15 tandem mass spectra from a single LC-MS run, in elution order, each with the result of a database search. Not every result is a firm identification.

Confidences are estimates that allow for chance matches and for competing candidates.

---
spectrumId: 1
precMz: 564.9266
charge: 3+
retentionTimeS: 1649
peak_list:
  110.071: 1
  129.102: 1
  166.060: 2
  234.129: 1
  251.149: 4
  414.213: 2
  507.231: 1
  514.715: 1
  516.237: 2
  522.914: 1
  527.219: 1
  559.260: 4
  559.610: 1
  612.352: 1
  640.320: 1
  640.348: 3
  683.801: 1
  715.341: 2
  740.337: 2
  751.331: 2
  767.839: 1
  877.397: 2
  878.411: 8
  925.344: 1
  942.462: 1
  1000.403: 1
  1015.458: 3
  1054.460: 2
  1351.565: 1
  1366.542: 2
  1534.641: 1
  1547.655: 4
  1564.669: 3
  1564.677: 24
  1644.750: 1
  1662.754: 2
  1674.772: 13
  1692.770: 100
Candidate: no peptide assigned

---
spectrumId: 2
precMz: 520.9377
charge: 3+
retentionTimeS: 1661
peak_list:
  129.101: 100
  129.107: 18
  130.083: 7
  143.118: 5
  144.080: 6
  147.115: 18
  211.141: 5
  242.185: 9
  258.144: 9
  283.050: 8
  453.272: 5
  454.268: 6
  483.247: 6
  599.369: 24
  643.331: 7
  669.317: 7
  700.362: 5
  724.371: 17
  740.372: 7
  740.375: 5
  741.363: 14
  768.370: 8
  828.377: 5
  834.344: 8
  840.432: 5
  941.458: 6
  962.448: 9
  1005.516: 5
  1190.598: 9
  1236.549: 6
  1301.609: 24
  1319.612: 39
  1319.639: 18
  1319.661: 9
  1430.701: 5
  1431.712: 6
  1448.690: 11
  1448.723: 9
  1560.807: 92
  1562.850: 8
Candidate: LKEC[Carbamidomethyl]C[Propionamide]EKPLLEK
Posterior probability: 75%
Fragment matches:
mz,ion
147.115,y1 +K
599.369,y5
1190.598,y9
1319.639,y10 +E
724.371,y11++ +K
483.247,y11+++
242.185,b2 +LK
834.344,b6
962.448,b7 +K
643.331,b10++ +PLL
129.101,y1-H2O
258.144,y2-H2O
1301.609,y10-H2O
1430.701,y11-NH3
453.272,int. PLLE
1431.712,y11-NH3 13C

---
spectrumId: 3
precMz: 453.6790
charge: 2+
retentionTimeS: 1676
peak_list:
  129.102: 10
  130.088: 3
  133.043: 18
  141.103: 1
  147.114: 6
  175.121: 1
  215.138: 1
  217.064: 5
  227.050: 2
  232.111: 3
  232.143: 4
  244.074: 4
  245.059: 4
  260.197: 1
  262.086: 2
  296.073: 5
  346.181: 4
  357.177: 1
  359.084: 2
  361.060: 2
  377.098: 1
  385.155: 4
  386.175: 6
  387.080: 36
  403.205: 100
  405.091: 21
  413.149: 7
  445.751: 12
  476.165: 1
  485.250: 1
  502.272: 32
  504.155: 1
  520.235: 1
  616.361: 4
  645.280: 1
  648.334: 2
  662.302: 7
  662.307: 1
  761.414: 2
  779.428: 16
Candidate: C[Pyro-carbamidomethyl]TC[Carbamidomethyl]VGNGR
Posterior probability: 75%
Fragment matches:
mz,ion
175.121,y1 +R
232.143,y2 +G
346.181,y3 +N
403.205,y4 +G
502.272,y5 +V
662.302,y6 +C[Carbamidomethyl]
245.059,b2 +C[Pyro-carbamidomethyl]T
405.091,b3 +C[Carbamidomethyl]
504.155,b4 +V
386.175,y4-NH3
485.250,y5-NH3
645.280,y6-NH3
227.050,b2-H2O
387.080,b3-H2O
217.064,a2
377.098,a3
476.165,a4
244.074,int. TC[Carbamidomethyl]-H2O
262.086,int. TC[Carbamidomethyl]
133.043,imm. C(cam)

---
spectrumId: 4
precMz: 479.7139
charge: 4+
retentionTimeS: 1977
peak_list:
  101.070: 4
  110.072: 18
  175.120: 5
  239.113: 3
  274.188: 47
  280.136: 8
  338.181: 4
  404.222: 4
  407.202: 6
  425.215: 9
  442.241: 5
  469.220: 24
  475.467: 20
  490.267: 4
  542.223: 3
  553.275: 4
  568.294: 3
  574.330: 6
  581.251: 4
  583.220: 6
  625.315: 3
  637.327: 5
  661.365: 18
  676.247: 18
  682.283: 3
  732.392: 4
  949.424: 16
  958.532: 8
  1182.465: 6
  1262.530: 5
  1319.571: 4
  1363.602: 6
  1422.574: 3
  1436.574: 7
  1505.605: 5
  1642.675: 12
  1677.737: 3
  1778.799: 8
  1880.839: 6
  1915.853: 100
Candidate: no peptide assigned

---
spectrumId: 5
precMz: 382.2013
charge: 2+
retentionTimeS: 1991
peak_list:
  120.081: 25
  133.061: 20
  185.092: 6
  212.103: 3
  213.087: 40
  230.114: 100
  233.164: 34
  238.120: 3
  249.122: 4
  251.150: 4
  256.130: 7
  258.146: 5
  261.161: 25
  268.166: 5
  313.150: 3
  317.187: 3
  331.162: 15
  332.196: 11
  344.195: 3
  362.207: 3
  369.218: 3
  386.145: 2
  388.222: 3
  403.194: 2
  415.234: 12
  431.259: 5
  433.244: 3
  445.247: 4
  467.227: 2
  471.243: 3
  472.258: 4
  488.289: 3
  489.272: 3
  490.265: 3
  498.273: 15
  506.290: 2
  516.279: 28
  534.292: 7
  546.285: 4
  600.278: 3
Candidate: FLATTPN
Posterior probability: 98%
Calculated monoisotopic mass: 762.3912 Da | Precursor error: -4.1 ppm | Residues whose order the peaks leave open: F1-L2
Fragment matches:
mz,ion
133.061,y1 +N
230.114,y2 +P
331.162,y3 +T
261.161,b2 +FL
332.196,b3 +A
433.244,b4 +T
534.292,b5 +T
212.103,y2-H2O
213.087,y2-NH3
313.150,y3-H2O
415.234,b4-H2O
516.279,b5-H2O
233.164,a2
120.081,imm. F

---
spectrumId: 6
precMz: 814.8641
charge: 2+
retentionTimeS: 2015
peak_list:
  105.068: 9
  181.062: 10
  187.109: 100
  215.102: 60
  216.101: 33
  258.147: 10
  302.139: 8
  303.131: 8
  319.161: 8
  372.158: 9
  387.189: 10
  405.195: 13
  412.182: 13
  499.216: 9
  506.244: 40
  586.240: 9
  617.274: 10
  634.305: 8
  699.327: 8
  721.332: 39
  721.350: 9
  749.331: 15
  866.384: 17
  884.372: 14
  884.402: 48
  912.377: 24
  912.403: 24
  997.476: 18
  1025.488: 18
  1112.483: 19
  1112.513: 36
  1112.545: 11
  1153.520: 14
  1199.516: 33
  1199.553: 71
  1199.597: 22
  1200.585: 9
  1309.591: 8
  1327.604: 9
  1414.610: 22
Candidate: DVSQSSIYS[Formyl]QTEEK
Posterior probability: 55%
Close rivals: DVSQSS[Formyl]IYSQTEEK (prob. 30%)
The doubt is over which residue is modified.
Fragment matches for the first candidate:
mz,ion
405.195,y3 +EEK
506.244,y4 +T
634.305,y5 +Q
749.331,y6 +S[Formyl]
912.403,y7 +Y
1025.488,y8 +I
1112.513,y9 +S
1199.553,y10 +S
1327.604,y11 +Q
1414.610,y12 +S
215.102,b2 +DV
302.139,b3 +S
258.147,y2-H2O
387.189,y3-H2O
617.274,y5-NH3
1309.591,y11-H2O
412.182,b4-H2O
499.216,b5-H2O
586.240,b6-H2O
699.327,b7-H2O
187.109,a2
303.131,int. SQS

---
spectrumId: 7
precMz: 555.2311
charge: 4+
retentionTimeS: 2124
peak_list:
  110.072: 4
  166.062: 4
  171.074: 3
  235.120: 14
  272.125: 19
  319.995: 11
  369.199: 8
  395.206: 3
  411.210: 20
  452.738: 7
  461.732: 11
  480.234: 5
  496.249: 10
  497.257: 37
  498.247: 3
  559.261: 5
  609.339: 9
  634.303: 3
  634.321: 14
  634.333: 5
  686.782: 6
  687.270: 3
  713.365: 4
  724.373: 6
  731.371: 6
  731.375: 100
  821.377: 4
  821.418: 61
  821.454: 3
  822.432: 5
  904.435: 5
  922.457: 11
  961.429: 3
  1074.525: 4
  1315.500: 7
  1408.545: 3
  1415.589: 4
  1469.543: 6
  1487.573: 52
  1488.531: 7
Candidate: GDGTFVDAAASAGVDDPHQHGR, carrying a calcium ion in place of two protons (+37.947 Da) at an undetermined site
Posterior probability: 40%
Fragment matches:
mz,ion
369.199,y3 +HGR
497.257,y4 +Q
634.321,y5 +H
731.371,y6 +P
961.429,y8 +DD
559.261,y10++ +GV
1487.573,b16
480.234,y4-NH3
1469.543,b16-H2O
272.125,int. GVD
110.072,imm. H

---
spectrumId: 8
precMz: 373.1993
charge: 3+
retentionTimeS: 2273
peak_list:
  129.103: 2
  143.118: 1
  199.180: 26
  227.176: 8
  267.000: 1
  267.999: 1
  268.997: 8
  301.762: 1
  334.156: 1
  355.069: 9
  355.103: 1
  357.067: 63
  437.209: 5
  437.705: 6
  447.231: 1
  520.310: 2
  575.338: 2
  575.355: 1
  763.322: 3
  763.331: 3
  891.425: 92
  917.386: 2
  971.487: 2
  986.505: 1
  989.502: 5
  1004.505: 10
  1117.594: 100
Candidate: no confident match

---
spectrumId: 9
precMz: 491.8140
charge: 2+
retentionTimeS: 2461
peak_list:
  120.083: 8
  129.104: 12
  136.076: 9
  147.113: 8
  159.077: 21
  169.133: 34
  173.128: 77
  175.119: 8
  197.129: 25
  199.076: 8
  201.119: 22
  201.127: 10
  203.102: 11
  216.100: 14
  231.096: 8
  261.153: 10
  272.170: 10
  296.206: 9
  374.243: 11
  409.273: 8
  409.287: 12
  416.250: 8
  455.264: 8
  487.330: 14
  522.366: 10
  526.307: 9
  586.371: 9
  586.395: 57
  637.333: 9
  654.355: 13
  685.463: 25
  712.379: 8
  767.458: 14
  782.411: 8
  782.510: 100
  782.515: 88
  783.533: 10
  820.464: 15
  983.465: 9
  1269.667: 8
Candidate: TVPVVLLNK
Posterior probability: 99%
Calculated monoisotopic mass: 981.6223 Da | Precursor error: -9.0 ppm | Residues whose order the peaks leave open: T1-V2
Fragment matches:
mz,ion
147.113,y1 +K
261.153,y2 +N
374.243,y3 +L
487.330,y4 +L
586.395,y5 +V
685.463,y6 +V
782.515,y7 +P
129.104,y1-H2O
173.128,a2
522.366,int. PVVLL

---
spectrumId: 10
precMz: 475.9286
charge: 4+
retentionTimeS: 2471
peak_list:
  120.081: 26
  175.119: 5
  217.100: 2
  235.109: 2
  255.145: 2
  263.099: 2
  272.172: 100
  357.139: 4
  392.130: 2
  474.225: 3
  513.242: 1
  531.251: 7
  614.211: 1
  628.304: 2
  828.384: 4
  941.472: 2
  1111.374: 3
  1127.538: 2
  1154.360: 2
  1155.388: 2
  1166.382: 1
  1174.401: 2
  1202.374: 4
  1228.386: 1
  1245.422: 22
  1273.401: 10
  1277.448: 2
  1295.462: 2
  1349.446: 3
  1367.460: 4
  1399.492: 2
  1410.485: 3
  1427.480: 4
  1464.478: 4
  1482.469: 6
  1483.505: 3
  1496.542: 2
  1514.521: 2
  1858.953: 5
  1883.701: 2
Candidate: FDEYFSQSC[Carbamidomethyl]APGSDPR with a calcium ion in place of two protons (+37.947 Da) (unlocalised)
Posterior probability: 90%
Fragment matches:
mz,ion
175.119,y1 +R
272.172,y2 +P
474.225,y4 +SD
531.251,y5 +G
628.304,y6 +P
263.099,b2 +FD
1202.374,b9
1273.401,b10 +A
1427.480,b12 +PG
1514.521,b13 +S
255.145,y2-NH3
513.242,y5-H2O
1410.485,b12-NH3
235.109,a2
1245.422,a10
1399.492,a12
357.139,int. PGSD
120.081,imm. F

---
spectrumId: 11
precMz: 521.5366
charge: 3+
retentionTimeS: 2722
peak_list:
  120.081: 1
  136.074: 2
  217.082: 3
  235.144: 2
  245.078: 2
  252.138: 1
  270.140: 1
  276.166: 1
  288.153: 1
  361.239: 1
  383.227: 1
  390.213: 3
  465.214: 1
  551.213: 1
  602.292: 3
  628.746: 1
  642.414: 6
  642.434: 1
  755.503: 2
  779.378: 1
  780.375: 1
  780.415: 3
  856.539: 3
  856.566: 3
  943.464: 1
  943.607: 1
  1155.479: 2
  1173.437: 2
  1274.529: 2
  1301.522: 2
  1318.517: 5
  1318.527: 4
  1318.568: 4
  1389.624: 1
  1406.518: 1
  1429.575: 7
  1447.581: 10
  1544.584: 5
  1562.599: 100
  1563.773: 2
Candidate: DEYELLC[Carbamidomethyl]PDNTR plus a calcium ion in place of two protons (+37.947 Da), site not determined
Posterior probability: 90%
Fragment matches:
mz,ion
276.166,y2 +TR
390.213,y3 +N
602.292,y5 +PD
1155.479,y9
1318.527,y10 +Y
1447.581,y11 +E
245.078,b2 +DE
1301.522,y10-NH3
1429.575,y11-H2O
217.082,a2
136.074,imm. Y

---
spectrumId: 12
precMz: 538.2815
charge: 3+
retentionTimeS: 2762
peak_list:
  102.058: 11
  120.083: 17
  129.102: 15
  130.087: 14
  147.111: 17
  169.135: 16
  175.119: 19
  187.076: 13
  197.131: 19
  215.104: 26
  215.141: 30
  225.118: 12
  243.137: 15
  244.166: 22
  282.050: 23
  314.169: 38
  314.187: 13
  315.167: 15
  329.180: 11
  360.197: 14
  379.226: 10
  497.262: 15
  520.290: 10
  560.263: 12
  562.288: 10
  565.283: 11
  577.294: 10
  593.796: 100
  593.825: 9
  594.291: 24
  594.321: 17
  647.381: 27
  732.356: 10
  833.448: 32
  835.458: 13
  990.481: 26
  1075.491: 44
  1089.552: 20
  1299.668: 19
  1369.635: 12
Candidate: VDVIPVN[Ammonia-loss]LPGEHGQR
Posterior probability: 70%
Fragment matches:
mz,ion
175.119,y1 +R
360.197,y3 +GQ
497.262,y4 +H
990.481,y9
1089.552,y10 +V
593.796,y11++ +P
1299.668,y12 +I
215.104,b2 +VD
314.169,b3 +V

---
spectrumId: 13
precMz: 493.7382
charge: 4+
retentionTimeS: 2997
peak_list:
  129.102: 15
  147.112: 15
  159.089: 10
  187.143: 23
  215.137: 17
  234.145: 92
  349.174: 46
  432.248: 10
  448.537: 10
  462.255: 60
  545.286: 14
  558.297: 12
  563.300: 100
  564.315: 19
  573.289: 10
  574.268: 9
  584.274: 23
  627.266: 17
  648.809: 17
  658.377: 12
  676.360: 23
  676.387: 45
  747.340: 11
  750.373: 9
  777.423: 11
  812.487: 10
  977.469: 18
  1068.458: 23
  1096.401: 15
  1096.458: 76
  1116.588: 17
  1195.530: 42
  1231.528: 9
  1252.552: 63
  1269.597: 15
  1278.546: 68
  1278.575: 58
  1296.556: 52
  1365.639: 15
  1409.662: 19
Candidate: TSQIQGQVSEVTLTLDSK with a calcium ion in place of two protons (+37.947 Da); the site is not settled
Posterior probability: 90%
Fragment matches:
mz,ion
147.112,y1 +K
234.145,y2 +S
349.174,y3 +D
462.255,y4 +L
563.300,y5 +T
676.387,y6 +L
777.423,y7 +T
558.297,b5
1096.458,b10
1195.530,b11 +V
1296.556,b12 +T
1409.662,b13 +L
129.102,y1-H2O
545.286,y5-H2O
658.377,y6-H2O
1278.575,b12-H2O
1068.458,a10
187.143,int. TL-CO
215.137,int. TL

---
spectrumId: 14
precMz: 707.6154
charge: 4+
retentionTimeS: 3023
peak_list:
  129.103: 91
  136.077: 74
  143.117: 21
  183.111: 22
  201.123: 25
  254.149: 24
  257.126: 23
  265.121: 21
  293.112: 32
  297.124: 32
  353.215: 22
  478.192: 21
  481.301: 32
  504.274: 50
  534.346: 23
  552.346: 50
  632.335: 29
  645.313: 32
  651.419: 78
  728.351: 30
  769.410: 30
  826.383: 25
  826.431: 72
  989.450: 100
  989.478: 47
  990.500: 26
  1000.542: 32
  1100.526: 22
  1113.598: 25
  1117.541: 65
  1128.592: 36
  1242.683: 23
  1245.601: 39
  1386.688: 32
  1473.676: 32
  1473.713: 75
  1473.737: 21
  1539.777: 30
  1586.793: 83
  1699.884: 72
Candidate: GLKPGVVYEGQLIS[Formyl]IQQYGHQEVTR
Posterior probability: 85%
Calculated monoisotopic mass: 2826.4664 Da | Precursor error: -12.0 ppm | Residues whose order the peaks leave open: G1-V6, Y8-G10, S14-I15, E22-R25
Fragment matches:
mz,ion
504.274,y4
632.335,y5 +Q
769.410,y6 +H
826.431,y7 +G
989.478,y8 +Y
1117.541,y9 +Q
1245.601,y10 +Q
1473.713,y12 +S[Formyl]I
1586.793,y13 +I
1699.884,y14 +L
552.346,b6
651.419,b7 +V
1000.542,b10 +YEG
1128.592,b11 +Q
1100.526,y9-NH3
728.351,y12-H2O++
534.346,b6-H2O
143.117,a2
183.111,int. VT-H2O
201.123,int. VT
254.149,int. PGV
257.126,int. QQ
293.112,int. YE
353.215,int. PGVV
478.192,int. YEGQ
136.077,imm. Y

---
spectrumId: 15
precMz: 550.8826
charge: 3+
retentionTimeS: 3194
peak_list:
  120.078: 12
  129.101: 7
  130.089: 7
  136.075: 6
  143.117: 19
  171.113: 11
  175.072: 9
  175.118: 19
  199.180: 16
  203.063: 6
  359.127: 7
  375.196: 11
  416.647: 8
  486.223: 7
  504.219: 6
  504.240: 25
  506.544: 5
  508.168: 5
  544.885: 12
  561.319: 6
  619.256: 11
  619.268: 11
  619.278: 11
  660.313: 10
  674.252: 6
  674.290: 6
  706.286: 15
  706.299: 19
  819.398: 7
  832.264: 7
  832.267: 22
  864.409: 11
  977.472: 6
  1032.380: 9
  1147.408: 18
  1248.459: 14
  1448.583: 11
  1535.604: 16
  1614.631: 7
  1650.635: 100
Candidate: DSTVFEDLSDEAER with a potassium ion in place of a proton (+37.956 Da) (unlocalised)
Posterior probability: 90%
Fragment matches:
mz,ion
175.118,y1 +R
375.196,y3 +AE
504.240,y4 +E
619.268,y5 +D
706.299,y6 +S
819.398,y7 +L
1248.459,y10 +FE[Cation:K]D
674.290,y11++ +V
1448.583,y12 +T
1535.604,y13 +S
203.063,b2 +DS
832.267,b7
1032.380,b9 +LS
1147.408,b10 +D
486.223,y4-H2O
175.072,a2
544.885,parent-H2O+++
1650.635,parent
120.078,imm. F

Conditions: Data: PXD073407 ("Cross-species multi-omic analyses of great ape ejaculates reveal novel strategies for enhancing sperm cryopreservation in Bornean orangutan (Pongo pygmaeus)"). The study's record names Pan troglodytes and Pongo pygmaeus. Recorded for this sample: material: seminal plasma. Proteins were digested with trypsin. Spectrometer: Orbitrap Fusion.